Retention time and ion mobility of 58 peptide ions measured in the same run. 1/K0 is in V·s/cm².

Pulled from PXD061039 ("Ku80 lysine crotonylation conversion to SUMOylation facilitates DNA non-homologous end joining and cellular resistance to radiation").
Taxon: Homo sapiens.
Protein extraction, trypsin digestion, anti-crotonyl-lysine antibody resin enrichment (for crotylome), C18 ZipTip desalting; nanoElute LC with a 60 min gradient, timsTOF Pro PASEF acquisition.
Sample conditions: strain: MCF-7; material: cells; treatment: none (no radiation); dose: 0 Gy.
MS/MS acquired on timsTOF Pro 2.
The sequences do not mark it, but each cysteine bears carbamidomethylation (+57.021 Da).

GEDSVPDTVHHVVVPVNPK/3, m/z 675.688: 26.6 min, 1/K0 1.026
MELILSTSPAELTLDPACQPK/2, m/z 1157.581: 73.2 min, 1/K0 1.288
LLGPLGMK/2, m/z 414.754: 33.2 min, 1/K0 0.774
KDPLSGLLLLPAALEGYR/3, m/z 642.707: 82.6 min, 1/K0 0.889
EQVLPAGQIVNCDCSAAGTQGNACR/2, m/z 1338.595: 34.0 min, 1/K0 1.325
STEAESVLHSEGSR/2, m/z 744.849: 8.8 min, 1/K0 1.043
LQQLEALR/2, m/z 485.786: 21.0 min, 1/K0 0.849
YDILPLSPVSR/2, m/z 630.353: 54.1 min, 1/K0 0.937
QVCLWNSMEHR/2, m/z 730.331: 25.3 min, 1/K0 1.017
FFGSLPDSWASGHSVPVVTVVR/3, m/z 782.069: 67.7 min, 1/K0 0.895
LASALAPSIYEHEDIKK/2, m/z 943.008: 25.7 min, 1/K0 1.228
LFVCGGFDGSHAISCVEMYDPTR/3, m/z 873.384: 61.5 min, 1/K0 0.976
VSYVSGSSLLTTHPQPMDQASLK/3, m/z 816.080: 44.1 min, 1/K0 0.995
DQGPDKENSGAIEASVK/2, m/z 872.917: 10.2 min, 1/K0 1.074
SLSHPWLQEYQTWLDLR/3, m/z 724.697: 72.8 min, 1/K0 0.918
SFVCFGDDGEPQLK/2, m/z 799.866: 46.1 min, 1/K0 1.048
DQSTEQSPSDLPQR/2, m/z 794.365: 10.6 min, 1/K0 1.014
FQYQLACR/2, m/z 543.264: 20.4 min, 1/K0 0.885
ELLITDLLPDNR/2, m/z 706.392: 72.7 min, 1/K0 1.019
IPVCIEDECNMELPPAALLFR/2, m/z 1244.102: 82.0 min, 1/K0 1.317
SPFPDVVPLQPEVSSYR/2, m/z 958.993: 64.3 min, 1/K0 1.147
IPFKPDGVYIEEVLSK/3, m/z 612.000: 61.5 min, 1/K0 0.833
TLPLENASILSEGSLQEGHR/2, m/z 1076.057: 49.4 min, 1/K0 1.314
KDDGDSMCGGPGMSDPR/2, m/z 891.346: 9.0 min, 1/K0 1.045
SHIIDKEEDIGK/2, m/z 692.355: 6.9 min, 1/K0 1.016
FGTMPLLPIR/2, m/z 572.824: 61.6 min, 1/K0 0.878
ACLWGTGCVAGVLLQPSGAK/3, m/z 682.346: 66.3 min, 1/K0 0.969
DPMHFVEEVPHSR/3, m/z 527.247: 29.3 min, 1/K0 0.817
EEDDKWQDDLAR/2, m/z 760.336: 18.3 min, 1/K0 0.988
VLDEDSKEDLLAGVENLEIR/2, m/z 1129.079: 65.1 min, 1/K0 1.275
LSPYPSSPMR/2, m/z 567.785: 19.8 min, 1/K0 0.883
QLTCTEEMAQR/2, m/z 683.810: 10.0 min, 1/K0 0.972
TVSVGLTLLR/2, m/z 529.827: 48.5 min, 1/K0 0.888
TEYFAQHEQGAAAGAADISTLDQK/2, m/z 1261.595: 33.8 min, 1/K0 1.314
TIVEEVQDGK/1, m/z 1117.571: 14.4 min, 1/K0 1.137
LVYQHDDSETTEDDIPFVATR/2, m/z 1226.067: 44.1 min, 1/K0 1.290
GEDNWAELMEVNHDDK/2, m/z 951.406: 42.1 min, 1/K0 1.137
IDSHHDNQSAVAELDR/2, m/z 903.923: 8.7 min, 1/K0 1.106
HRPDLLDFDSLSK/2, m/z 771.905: 37.7 min, 1/K0 1.043
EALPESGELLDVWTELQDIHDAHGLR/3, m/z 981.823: 79.8 min, 1/K0 1.144
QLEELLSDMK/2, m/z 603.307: 46.0 min, 1/K0 0.949
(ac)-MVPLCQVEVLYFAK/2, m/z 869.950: 87.9 min, 1/K0 1.159
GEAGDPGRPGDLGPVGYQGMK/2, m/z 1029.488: 26.4 min, 1/K0 1.165
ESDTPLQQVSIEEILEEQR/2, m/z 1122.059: 72.0 min, 1/K0 1.242
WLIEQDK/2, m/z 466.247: 24.0 min, 1/K0 0.827
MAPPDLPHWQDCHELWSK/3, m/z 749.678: 48.5 min, 1/K0 0.899
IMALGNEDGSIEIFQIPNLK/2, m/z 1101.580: 80.0 min, 1/K0 1.239
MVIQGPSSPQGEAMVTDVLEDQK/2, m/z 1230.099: 60.6 min, 1/K0 1.301
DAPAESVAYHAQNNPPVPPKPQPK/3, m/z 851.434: 19.8 min, 1/K0 1.000
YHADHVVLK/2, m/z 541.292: 5.3 min, 1/K0 0.890
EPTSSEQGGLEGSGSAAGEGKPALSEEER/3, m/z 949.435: 16.9 min, 1/K0 0.994
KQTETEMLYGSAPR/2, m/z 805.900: 14.8 min, 1/K0 1.078
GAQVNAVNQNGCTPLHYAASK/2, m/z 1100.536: 19.0 min, 1/K0 1.251
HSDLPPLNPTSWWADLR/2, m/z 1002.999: 76.2 min, 1/K0 1.171
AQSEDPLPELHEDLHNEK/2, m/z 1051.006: 26.0 min, 1/K0 1.212
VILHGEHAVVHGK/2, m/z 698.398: 3.8 min, 1/K0 1.045
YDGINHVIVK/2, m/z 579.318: 15.6 min, 1/K0 0.888
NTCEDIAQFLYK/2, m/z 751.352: 53.5 min, 1/K0 1.020